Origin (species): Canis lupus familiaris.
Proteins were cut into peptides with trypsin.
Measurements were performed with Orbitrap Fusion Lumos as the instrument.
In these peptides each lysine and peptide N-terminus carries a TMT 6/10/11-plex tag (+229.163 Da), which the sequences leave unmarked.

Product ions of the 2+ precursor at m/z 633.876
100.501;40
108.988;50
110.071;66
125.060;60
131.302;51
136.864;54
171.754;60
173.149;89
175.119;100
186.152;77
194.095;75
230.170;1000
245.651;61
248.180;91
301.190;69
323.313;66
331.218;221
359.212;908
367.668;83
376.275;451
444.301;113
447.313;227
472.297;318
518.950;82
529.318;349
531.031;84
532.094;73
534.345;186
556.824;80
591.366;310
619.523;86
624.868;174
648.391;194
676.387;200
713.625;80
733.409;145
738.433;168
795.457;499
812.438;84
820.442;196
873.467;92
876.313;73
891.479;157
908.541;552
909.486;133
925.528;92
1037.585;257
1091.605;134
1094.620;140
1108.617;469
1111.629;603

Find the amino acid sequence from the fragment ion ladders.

Converting the precursor at m/z 633.876 (2+) to neutral mass gives 1265.737 Da.

y ladder, starting at 19.018 for water plus a proton, read from the C-terminus:
y1 376.275: +357.257 = K(+229.16)
y2 447.313: +71.038 = A
y3 534.345: +87.032 = S
y4 591.366: +57.021 = G
y5 738.433: +147.067 = F
y6 795.457: +57.024 = G
y7 908.541: +113.084 = L/I
MH+ minus the last y ion: 358.20 = E with the terminal +229.16

b ladder, starting at 1.007 for a proton, read from the N-terminus:
b1 359.212: +358.205 = E with the terminal +229.16
b2 472.297: +113.085 = L/I
b3 529.318: +57.021 = G
b4 676.387: +147.069 = F
b5 733.409: +57.022 = G
b6 820.442: +87.033 = S
b7 891.479: +71.037 = A
Last b -> MH+ - H2O (whole peptide): 357.26 = K(+229.16)

The assignment is ELGFGSAK, and calculation gives its mass as 1265.739 Da. Telling L from I takes more than these masses.

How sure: secure
Ion assignments: {"intact tag": 230.17, "a1": 331.22, "b1": 359.21, "y1": 376.28, "a2": 444.30, "y2": 447.31, "b2": 472.30, "b3": 529.32, "y3": 534.35, "y4": 591.37, "precursor-H2O^2": 624.87, "a4": 648.39, "b4": 676.39, "b5": 733.41, "y5": 738.43, "y6": 795.46, "b6": 820.44, "b7-H2O": 873.47, "b7": 891.48, "y7": 908.54}